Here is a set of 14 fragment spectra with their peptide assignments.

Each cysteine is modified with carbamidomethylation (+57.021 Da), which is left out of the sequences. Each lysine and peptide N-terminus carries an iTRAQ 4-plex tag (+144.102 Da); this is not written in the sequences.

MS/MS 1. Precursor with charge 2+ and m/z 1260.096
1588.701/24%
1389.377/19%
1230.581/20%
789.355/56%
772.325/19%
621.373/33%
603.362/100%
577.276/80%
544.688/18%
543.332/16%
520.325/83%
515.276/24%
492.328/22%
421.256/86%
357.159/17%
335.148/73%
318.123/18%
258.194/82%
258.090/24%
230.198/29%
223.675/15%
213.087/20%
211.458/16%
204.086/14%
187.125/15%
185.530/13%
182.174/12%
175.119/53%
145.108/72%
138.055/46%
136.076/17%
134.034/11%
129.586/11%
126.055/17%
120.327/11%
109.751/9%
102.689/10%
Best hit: LYVTYFGGDEAAGLEPDLECR
How sure: firm
Molecular formula: C109[13C]3H167N26[15N]O37S | Theoretical neutral mass: 2518.1808 Da | Species: Mus musculus
Fragment ions: [(603.362, "b4-H2O"), (421.256, "b2"), (520.325, "b3"), (258.194, "b1"), (577.276, "y4"), (335.148, "y2"), (145.108, "intact tag"), (789.355, "y6"), (175.119, "y1"), (621.373, "b4"), (230.198, "a1"), (1588.701, "y15"), (492.328, "a3"), (213.087, "PD internal"), (1230.581, "y11"), (772.325, "y6-NH3"), (318.123, "y2-NH3"), (136.076, "immonium Y")]

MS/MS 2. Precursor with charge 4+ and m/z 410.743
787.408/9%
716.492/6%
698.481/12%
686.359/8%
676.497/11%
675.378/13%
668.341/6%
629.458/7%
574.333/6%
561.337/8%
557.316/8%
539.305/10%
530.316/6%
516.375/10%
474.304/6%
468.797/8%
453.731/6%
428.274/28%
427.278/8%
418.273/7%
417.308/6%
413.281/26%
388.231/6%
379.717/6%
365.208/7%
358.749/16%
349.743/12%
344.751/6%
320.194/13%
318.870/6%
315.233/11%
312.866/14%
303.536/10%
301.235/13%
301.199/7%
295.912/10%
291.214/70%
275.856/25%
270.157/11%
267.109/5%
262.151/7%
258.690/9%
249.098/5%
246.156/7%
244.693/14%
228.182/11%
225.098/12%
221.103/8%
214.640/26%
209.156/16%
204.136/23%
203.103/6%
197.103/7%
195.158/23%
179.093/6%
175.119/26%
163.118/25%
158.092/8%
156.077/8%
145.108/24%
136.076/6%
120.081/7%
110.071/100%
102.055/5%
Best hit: KVLSHTEEHK
How sure: firm
Molecular formula: C64[13C]9H122N19[15N]3O20 | Theoretical neutral mass: 1638.9419 Da | Species: Mus musculus
Fragment ions: [(110.071, "immonium H"), (291.214, "y1"), (428.274, "y2"), (214.640, "y2 2+"), (145.108, "intact tag"), (209.156, "b1 2+"), (358.749, "b4 2+"), (675.378, "b9 2+"), (349.743, "b4-H2O 2+"), (698.481, "b4-H2O"), (225.098, "SH internal"), (270.157, "y3-H2O 2+"), (315.233, "b3 2+"), (516.375, "b2"), (539.305, "y3-H2O"), (258.690, "b2 2+"), (787.408, "y5"), (686.359, "y4"), (427.278, "b5 2+"), (557.316, "y3"), (468.797, "b6-H2O 2+"), (197.103, "SH-CO internal"), (629.458, "b3"), (418.273, "b5-H2O 2+"), (453.731, "y6-H2O 2+"), (417.308, "b1"), (668.341, "y4-H2O"), (716.492, "b4"), (318.870, "b6 3+"), (267.109, "EH internal"), (102.055, "immonium E"), (249.098, "EH-H2O internal")]

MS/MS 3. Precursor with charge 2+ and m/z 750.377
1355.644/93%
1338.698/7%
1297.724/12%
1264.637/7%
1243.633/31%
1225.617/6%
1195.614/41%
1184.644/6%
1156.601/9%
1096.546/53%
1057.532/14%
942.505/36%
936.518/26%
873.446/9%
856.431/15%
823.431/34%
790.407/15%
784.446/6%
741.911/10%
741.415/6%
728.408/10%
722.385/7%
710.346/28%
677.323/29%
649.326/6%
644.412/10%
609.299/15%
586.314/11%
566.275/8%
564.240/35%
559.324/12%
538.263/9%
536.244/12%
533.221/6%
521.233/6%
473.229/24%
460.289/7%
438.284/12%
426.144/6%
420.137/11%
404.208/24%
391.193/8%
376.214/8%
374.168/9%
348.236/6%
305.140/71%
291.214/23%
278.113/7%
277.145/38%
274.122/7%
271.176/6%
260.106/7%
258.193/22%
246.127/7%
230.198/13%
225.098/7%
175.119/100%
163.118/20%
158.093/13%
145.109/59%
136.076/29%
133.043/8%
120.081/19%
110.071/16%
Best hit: CVCLLTAFSER
How sure: firm
Molecular formula: C61[13C]3H106N17[15N]O19S2 | Theoretical neutral mass: 1498.7394 Da | Species: Mus musculus
Fragment ions: [(175.119, "y1"), (305.140, "b1"), (145.109, "intact tag"), (1096.546, "y9"), (1195.614, "y10"), (277.145, "a1"), (564.240, "b3"), (823.431, "y7"), (677.323, "b4"), (710.346, "y6"), (936.518, "y8"), (404.208, "b2"), (120.081, "immonium F"), (609.299, "y5"), (790.407, "b5"), (158.093, "y1-NH3"), (536.244, "a3"), (873.446, "b6-H2O"), (538.263, "y4"), (374.168, "y3-NH3"), (133.043, "immonium C(cam)"), (391.193, "y3"), (376.214, "a2"), (274.122, "CL internal"), (260.106, "VC internal"), (246.127, "CL-CO internal"), (521.233, "y4-NH3"), (649.326, "a4")]

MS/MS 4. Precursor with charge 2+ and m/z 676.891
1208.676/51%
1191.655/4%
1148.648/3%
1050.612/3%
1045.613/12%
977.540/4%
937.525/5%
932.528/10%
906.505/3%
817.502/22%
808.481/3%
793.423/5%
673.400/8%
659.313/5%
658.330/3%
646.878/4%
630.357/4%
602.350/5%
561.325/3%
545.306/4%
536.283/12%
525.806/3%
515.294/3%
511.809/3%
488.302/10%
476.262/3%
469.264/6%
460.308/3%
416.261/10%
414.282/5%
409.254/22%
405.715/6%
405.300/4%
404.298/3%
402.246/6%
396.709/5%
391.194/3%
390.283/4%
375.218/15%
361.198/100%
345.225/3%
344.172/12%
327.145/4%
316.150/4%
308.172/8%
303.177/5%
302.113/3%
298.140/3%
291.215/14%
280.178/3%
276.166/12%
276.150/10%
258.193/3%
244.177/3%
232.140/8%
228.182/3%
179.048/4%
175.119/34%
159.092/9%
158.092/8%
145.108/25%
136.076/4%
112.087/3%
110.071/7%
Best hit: YLDKELAGR
How sure: firm
Molecular formula: C55[13C]6H101N15[15N]2O17 | Theoretical neutral mass: 1351.7703 Da | Species: Mus musculus
Fragment ions: [(175.119, "y1"), (145.108, "intact tag"), (409.254, "y6 2+"), (817.502, "y6"), (1045.613, "y8"), (536.283, "b3"), (416.261, "y4"), (932.528, "y7"), (158.092, "y1-NH3"), (232.140, "y2"), (308.172, "b1"), (469.264, "b5 2+"), (303.177, "y3"), (937.525, "b5"), (630.357, "LDKE internal"), (545.306, "y5"), (136.076, "immonium Y"), (280.178, "a1"), (1050.612, "b6"), (808.481, "b4"), (525.806, "b6 2+"), (112.087, "immonium R-NH3"), (561.325, "b7 2+")]

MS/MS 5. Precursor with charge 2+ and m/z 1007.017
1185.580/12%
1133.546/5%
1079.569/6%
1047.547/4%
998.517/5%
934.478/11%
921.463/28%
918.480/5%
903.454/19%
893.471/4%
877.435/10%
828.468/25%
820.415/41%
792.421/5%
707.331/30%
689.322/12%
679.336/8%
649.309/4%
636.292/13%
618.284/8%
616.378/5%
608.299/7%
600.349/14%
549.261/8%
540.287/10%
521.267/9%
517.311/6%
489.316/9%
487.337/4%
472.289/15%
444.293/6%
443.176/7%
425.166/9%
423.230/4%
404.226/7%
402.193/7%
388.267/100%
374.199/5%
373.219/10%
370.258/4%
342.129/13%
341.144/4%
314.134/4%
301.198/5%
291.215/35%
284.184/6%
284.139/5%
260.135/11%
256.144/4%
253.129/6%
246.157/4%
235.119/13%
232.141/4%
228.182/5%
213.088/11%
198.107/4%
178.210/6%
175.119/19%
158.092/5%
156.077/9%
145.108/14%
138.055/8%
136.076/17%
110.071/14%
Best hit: PCFSALTPDETYVPK
How sure: good
Molecular formula: C86[13C]6H141N19[15N]2O27S | Theoretical neutral mass: 2012.0168 Da
Fragment ions: [(388.267, "y2"), (820.415, "b6"), (291.215, "y1"), (707.331, "b5"), (921.463, "b7"), (903.454, "b7-H2O"), (136.076, "immonium Y"), (145.108, "intact tag"), (342.129, "PDE internal"), (636.292, "b4"), (689.322, "b5-H2O"), (213.088, "PD internal"), (877.435, "y14-H2O 2+"), (521.267, "a3"), (679.336, "a5"), (618.284, "b4-H2O"), (549.261, "b3"), (402.193, "b2"), (443.176, "TPDE internal"), (608.299, "a4"), (374.199, "a2"), (792.421, "a6"), (1133.546, "b9"), (314.134, "TPD internal"), (487.337, "y3"), (893.471, "a7"), (370.258, "y2-H2O")]

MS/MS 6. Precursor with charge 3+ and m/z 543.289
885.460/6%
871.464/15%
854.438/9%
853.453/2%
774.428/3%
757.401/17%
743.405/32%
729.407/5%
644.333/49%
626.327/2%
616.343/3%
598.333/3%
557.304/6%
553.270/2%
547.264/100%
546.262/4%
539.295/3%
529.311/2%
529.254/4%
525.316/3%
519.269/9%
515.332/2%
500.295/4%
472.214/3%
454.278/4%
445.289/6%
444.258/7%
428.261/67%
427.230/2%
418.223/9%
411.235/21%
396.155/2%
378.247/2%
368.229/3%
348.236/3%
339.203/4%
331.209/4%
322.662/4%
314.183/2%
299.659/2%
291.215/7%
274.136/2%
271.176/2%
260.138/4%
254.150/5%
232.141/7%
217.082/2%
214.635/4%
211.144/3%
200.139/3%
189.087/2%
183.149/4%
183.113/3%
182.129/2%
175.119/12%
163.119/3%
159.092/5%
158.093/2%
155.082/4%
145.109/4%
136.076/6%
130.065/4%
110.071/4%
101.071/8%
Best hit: SWEPLQVSEPGVR
How sure: firm
Molecular formula: C70[13C]3H114N19[15N]O22 | Theoretical neutral mass: 1626.8488 Da | Species: Mus musculus
Fragment ions: [(547.264, "b3"), (428.261, "y4"), (644.333, "y6"), (743.405, "y7"), (411.235, "y4-NH3"), (757.401, "b5"), (871.464, "y8"), (175.119, "y1"), (854.438, "y8-NH3"), (418.223, "b2"), (519.269, "a3"), (101.071, "immonium Q"), (232.141, "b1"), (885.460, "b6"), (557.304, "y5"), (254.150, "PGV internal"), (729.407, "a5"), (159.092, "immonium W"), (339.203, "PLQ internal"), (145.109, "intact tag"), (183.149, "PL-CO internal"), (331.209, "y3"), (155.082, "PG internal"), (214.635, "y4 2+"), (529.254, "b3-H2O"), (211.144, "PL internal"), (539.295, "y5-H2O"), (314.183, "y3-NH3"), (853.453, "y8-H2O"), (217.082, "SE internal"), (158.093, "y1-NH3"), (427.230, "y8-H2O 2+"), (626.327, "y6-H2O"), (189.087, "SE-CO internal")]

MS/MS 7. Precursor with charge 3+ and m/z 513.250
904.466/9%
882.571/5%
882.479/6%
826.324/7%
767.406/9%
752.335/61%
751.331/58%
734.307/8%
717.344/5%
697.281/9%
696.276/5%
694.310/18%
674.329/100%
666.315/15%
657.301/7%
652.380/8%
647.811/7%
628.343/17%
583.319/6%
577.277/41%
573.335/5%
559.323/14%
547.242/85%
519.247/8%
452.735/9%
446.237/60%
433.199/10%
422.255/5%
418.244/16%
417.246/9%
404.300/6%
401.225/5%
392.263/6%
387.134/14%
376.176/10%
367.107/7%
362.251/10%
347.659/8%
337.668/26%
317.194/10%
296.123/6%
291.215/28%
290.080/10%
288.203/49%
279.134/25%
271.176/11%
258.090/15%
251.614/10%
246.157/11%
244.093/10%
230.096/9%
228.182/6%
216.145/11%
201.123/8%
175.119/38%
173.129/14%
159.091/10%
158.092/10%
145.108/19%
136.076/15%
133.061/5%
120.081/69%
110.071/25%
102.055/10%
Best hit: ACGNFGIPCELR
How sure: firm
Molecular formula: C62[13C]3H104N19[15N]O19S2 | Theoretical neutral mass: 1536.7299 Da | Species: Mus musculus
Fragment ions: [(674.329, "y5"), (547.242, "b4"), (120.081, "immonium F"), (751.331, "b6"), (288.203, "y2"), (577.277, "y4"), (175.119, "y1"), (337.668, "y5 2+"), (145.108, "intact tag"), (694.310, "b5"), (666.315, "a5"), (258.090, "PC internal"), (387.134, "PCE internal"), (271.176, "y2-NH3"), (216.145, "b1"), (433.199, "b3"), (102.055, "immonium E"), (290.080, "CE internal"), (376.176, "b2"), (158.092, "y1-NH3"), (230.096, "PC-CO internal"), (417.246, "y3"), (734.307, "b6-NH3"), (519.247, "a4"), (657.301, "y5-NH3")]

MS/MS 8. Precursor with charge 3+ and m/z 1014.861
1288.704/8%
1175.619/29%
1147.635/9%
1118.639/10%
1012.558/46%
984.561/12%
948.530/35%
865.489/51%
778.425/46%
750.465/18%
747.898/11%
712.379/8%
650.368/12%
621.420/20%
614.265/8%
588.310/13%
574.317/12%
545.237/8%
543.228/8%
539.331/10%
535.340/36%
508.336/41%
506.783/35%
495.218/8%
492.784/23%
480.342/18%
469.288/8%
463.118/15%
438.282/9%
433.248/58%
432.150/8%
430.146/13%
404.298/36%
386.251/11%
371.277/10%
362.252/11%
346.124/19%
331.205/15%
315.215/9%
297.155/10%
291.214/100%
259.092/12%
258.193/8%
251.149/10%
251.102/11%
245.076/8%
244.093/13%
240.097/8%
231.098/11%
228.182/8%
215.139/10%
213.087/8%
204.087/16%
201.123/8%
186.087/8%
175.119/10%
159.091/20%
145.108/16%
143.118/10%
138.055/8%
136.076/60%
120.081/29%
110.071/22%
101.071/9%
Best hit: LLHLEDFYITEDYQGIGIGADMLK
How sure: firm
Molecular formula: C134[13C]6H216N30[15N]2O41S | Theoretical neutral mass: 3041.5663 Da | Species: Mus musculus
Fragment ions: [(291.214, "y1"), (136.076, "immonium Y"), (433.248, "b6 2+"), (865.489, "b6"), (778.425, "y6"), (1012.558, "b7"), (508.336, "b3"), (535.340, "y3"), (404.298, "y2"), (948.530, "y8"), (506.783, "b7 2+"), (1175.619, "b8"), (120.081, "immonium F"), (110.071, "immonium H"), (621.420, "b4"), (346.124, "TED internal"), (480.342, "a3"), (750.465, "b5"), (145.108, "intact tag"), (244.093, "GAD internal"), (588.310, "b8 2+"), (650.368, "y4"), (984.561, "a7"), (231.098, "TE internal"), (251.149, "LH internal"), (1118.639, "y10"), (215.139, "IT internal"), (371.277, "b2"), (101.071, "immonium Q"), (258.193, "b1"), (186.087, "QG internal"), (1288.704, "b9"), (495.218, "HLED internal"), (213.087, "TE-H2O internal"), (245.076, "ED internal")]

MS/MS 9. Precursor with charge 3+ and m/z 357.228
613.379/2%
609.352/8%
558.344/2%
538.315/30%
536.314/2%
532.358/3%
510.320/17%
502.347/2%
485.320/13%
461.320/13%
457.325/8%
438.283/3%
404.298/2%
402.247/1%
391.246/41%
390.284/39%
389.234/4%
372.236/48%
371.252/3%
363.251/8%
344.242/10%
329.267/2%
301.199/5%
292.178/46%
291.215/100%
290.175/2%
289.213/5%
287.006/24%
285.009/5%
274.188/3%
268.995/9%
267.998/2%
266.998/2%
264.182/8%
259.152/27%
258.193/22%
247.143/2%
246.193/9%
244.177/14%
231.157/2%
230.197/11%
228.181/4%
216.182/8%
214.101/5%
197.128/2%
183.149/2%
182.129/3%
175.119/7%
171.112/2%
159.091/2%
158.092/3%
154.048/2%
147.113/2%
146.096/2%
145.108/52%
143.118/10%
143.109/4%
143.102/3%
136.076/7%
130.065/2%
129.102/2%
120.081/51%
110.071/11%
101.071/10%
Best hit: FVFAAVK
How sure: good
Molecular formula: C48[13C]6H84N10[15N]2O10 | Theoretical neutral mass: 1068.6575 Da
Fragment ions: [(291.215, "y1"), (145.108, "intact tag"), (120.081, "immonium F"), (292.178, "b1"), (391.246, "b2"), (390.284, "y2"), (538.315, "b3"), (510.320, "a3"), (461.320, "y3"), (143.118, "AV-CO internal"), (363.251, "a2"), (264.182, "a1"), (609.352, "b4"), (274.188, "y1-NH3"), (532.358, "y4"), (171.112, "AV internal"), (247.143, "VF internal")]

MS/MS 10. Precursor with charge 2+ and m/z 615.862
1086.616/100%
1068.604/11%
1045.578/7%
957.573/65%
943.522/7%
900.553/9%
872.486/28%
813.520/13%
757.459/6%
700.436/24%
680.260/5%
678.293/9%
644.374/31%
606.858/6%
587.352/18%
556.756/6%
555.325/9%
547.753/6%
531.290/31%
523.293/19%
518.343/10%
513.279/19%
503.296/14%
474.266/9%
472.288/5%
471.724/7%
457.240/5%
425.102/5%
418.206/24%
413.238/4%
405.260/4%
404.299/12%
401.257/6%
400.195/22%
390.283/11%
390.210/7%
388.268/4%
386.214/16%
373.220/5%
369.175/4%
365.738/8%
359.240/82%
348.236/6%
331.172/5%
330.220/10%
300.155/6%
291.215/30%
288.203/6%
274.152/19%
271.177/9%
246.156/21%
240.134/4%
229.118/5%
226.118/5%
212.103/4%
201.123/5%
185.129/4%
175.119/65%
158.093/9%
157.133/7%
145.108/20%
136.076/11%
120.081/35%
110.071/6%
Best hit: EGSIILDAIR
How sure: firm
Molecular formula: C51[13C]3H95N14[15N]O17 | Theoretical neutral mass: 1229.7101 Da | Species: Mus musculus
Fragment ions: [(359.240, "y3"), (957.573, "y9"), (175.119, "y1"), (644.374, "b5"), (531.290, "b4"), (872.486, "b7"), (418.206, "b3"), (700.436, "y6"), (400.195, "b3-H2O"), (246.156, "a1"), (145.108, "intact tag"), (274.152, "b1"), (513.279, "b4-H2O"), (587.352, "y5"), (503.296, "a4"), (813.520, "y7"), (474.266, "y4"), (271.177, "y2-NH3"), (158.093, "y1-NH3"), (900.553, "y8"), (390.210, "a3"), (943.522, "b8"), (157.133, "AI-CO internal"), (606.858, "parent-H2O 2+"), (288.203, "y2"), (300.155, "LDA internal"), (757.459, "b6"), (229.118, "LD internal"), (201.123, "SI internal"), (331.172, "b2"), (457.240, "y4-NH3"), (413.238, "ILDA internal"), (185.129, "AI internal")]

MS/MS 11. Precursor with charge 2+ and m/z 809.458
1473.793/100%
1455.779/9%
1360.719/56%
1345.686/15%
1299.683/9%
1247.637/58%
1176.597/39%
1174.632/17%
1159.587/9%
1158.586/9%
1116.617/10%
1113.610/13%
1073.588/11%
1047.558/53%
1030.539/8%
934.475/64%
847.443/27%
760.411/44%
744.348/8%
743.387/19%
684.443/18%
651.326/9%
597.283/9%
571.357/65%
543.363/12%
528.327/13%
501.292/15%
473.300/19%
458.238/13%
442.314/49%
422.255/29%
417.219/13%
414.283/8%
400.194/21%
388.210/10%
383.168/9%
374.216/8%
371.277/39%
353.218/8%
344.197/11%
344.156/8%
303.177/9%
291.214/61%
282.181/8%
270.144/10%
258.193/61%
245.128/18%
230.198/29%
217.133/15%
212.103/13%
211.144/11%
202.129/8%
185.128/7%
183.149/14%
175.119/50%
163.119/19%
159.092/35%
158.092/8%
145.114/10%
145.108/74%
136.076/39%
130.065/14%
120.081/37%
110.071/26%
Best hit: LLAELSSPFVNQR
How sure: firm
Molecular formula: C70[13C]3H120N19[15N]O21 | Theoretical neutral mass: 1616.9008 Da | Species: Mus musculus
Fragment ions: [(145.108, "intact tag"), (571.357, "b4"), (934.475, "y8"), (258.193, "b1"), (1247.637, "y11"), (1360.719, "y12"), (1047.558, "y9"), (175.119, "y1"), (442.314, "b3"), (760.411, "y6"), (1176.597, "y10"), (371.277, "b2"), (120.081, "immonium F"), (230.198, "a1"), (847.443, "y7"), (400.194, "y3-NH3"), (743.387, "y6-NH3"), (245.128, "PF internal"), (684.443, "b5"), (217.133, "PF-CO internal"), (417.219, "y3"), (458.238, "PFVN internal"), (543.363, "a4"), (344.197, "PFV internal"), (303.177, "y2"), (1159.587, "y10-H2O M+1"), (1158.586, "y10-H2O"), (1030.539, "y9-NH3"), (158.092, "y1-NH3"), (185.128, "LA internal")]

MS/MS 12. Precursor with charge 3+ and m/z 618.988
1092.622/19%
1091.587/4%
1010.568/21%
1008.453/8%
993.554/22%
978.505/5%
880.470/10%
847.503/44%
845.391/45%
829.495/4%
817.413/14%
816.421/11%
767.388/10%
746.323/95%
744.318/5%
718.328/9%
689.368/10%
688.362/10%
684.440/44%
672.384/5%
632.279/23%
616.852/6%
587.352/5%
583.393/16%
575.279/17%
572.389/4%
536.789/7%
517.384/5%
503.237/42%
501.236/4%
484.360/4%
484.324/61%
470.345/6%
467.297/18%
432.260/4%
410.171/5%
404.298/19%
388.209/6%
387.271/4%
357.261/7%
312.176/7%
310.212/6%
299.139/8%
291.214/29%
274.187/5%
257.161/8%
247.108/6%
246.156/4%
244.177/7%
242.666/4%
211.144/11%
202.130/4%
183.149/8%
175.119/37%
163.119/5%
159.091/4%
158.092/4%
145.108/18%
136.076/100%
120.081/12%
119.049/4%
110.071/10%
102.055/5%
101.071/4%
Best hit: GWDENVYYTVPLVR
How sure: firm
Molecular formula: C84[13C]3H127N20[15N]O24 | Theoretical neutral mass: 1853.9434 Da | Species: Mus musculus
Fragment ions: [(136.076, "immonium Y"), (746.323, "b5"), (484.324, "y4"), (845.391, "b6"), (847.503, "y7"), (684.440, "y6"), (503.237, "b3"), (175.119, "y1"), (632.279, "b4"), (1010.568, "y8"), (145.108, "intact tag"), (467.297, "y4-NH3"), (583.393, "y5"), (211.144, "PL internal"), (718.328, "a5"), (183.149, "PL-CO internal"), (1008.453, "b7"), (257.161, "y2-NH3"), (388.209, "b2"), (310.212, "VPL internal"), (274.187, "y2"), (102.055, "immonium E"), (159.091, "immonium W"), (158.092, "y1-NH3"), (242.666, "y4 2+"), (387.271, "y3"), (829.495, "y7-H2O"), (202.130, "b1")]

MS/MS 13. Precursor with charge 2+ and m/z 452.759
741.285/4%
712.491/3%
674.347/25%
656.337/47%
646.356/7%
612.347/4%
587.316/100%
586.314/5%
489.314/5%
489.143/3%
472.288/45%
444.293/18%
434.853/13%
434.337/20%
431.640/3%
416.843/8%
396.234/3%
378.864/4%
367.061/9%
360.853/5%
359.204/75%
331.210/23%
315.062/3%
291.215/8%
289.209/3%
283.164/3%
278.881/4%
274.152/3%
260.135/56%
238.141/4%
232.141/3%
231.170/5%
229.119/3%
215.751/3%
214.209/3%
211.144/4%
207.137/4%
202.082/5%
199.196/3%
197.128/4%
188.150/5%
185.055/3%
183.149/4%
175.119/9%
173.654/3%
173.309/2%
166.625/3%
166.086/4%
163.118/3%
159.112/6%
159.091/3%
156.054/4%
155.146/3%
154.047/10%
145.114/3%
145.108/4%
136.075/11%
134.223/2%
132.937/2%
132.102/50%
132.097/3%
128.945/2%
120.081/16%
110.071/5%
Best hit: DVLDSVL
How sure: firm
Molecular formula: C37[13C]3H69N8[15N]O14 | Theoretical neutral mass: 903.5035 Da | Species: Homo sapiens
Fragment ions: [(587.316, "b4"), (359.204, "b2"), (260.135, "b1"), (132.102, "y1"), (656.337, "b5-H2O"), (472.288, "b3"), (674.347, "b5"), (331.210, "a2"), (444.293, "a3"), (646.356, "a5"), (231.170, "y2"), (145.108, "intact tag"), (229.119, "LD internal"), (232.141, "a1")]

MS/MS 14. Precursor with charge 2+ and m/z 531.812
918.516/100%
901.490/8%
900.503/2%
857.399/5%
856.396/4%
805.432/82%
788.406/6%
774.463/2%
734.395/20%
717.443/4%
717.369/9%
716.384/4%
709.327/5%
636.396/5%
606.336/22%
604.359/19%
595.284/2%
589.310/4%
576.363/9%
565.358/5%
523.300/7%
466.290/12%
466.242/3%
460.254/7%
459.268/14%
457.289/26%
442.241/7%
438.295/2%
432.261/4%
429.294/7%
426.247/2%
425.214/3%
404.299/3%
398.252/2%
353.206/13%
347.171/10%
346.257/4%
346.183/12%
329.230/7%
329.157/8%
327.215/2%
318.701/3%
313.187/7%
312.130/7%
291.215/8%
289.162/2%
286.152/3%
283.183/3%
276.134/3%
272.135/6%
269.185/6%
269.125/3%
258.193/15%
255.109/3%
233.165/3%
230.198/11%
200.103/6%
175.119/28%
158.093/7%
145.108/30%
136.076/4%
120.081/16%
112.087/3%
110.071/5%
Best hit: LAQFIGNR
How sure: firm
Molecular formula: C45[13C]3H79N14[15N]O12 | Theoretical neutral mass: 1061.6104 Da | Species: Mus musculus
Fragment ions: [(805.432, "y7"), (145.108, "intact tag"), (175.119, "y1"), (457.289, "b3"), (606.336, "y5"), (734.395, "y6"), (604.359, "b4"), (120.081, "immonium F"), (258.193, "b1"), (459.268, "y4"), (346.183, "y3"), (230.198, "a1"), (347.171, "AQF internal"), (717.369, "y6-NH3"), (576.363, "a4"), (329.157, "y3-NH3"), (158.093, "y1-NH3"), (329.230, "b2"), (523.300, "parent-NH3 2+"), (429.294, "a3"), (442.241, "y4-NH3"), (460.254, "AQFI internal"), (200.103, "AQ internal"), (788.406, "y7-NH3"), (272.135, "y2-NH3"), (717.443, "b5"), (589.310, "y5-NH3"), (112.087, "immonium R-NH3"), (276.134, "QF internal"), (289.162, "y2"), (774.463, "b6")]

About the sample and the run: Sampled organism(s): Mus musculus. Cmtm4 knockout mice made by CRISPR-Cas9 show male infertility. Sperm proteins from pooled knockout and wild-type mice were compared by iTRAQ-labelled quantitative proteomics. Sample details: material: sperm; itraq mix: Cmtm4 knockout and wild type. The digesting enzyme was trypsin. Tandem mass spectra were obtained on Q Exactive.